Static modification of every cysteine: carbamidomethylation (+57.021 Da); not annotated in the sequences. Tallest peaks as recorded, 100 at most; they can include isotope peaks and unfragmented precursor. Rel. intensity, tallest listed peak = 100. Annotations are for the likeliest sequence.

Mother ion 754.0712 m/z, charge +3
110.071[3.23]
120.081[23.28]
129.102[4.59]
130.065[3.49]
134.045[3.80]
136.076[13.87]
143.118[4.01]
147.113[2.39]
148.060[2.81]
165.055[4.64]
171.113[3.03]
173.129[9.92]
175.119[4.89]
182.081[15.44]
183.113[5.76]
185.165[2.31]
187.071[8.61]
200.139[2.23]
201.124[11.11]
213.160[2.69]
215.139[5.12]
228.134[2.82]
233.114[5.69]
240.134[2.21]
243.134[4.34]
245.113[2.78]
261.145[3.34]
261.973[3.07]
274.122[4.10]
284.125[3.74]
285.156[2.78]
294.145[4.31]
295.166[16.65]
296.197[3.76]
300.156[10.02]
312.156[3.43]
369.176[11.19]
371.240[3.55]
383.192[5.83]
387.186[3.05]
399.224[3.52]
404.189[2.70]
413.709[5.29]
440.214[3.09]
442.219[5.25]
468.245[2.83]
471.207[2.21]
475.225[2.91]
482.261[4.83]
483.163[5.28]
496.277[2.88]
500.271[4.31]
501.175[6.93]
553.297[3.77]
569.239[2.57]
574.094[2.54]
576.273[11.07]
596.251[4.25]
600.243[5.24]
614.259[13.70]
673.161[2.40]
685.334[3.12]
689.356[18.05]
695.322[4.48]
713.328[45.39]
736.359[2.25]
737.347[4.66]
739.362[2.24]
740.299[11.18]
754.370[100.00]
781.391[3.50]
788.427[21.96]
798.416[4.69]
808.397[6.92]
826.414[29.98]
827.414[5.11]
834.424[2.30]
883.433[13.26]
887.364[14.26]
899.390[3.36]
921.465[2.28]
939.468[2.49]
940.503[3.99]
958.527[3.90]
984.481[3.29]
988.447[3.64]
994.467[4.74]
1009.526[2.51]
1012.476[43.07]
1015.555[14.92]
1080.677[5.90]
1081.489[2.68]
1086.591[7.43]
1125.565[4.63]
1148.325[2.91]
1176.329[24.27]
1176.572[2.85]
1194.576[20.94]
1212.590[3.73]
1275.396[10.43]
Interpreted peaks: y1 = 175.119, y3 = 404.189, y4 = 475.225, y5 = 576.273, y6 = 689.356, y7 = 788.427, y9 = 958.527, y10 = 1015.555, y11 = 1086.591, b2 = 171.113, b9 = 940.503, b3-H2O = 240.134, b10-H2O = 1009.526, a2 = 143.118, imm F = 120.081
Assignment: VASDNLNLLSFAGGIVITANDR 0.99
Intensity explained: 16%
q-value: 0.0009
Observed mass: 2259.192 Da
Peptide ends: one end was not made by the enzyme
Stretches of unproven order: V1-A2, S3-L9, S10-F11, G14-I15, N20-D21

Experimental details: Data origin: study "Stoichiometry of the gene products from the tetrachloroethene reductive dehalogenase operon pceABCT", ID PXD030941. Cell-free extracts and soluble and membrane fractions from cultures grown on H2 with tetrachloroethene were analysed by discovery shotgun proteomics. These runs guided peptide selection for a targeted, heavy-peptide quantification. Sonication lysis, ultracentrifugation into soluble and membrane fractions, RapiGest, reduction/alkylation, Trypsin/LysC digestion, C18 stage tip; nanoLC C18 150 min gradient on Orbitrap Exploris 480, DDA top10 HCD. The proteins were cleaved with trypsin. The mass spectrometer used for acquisition was Orbitrap Exploris 480.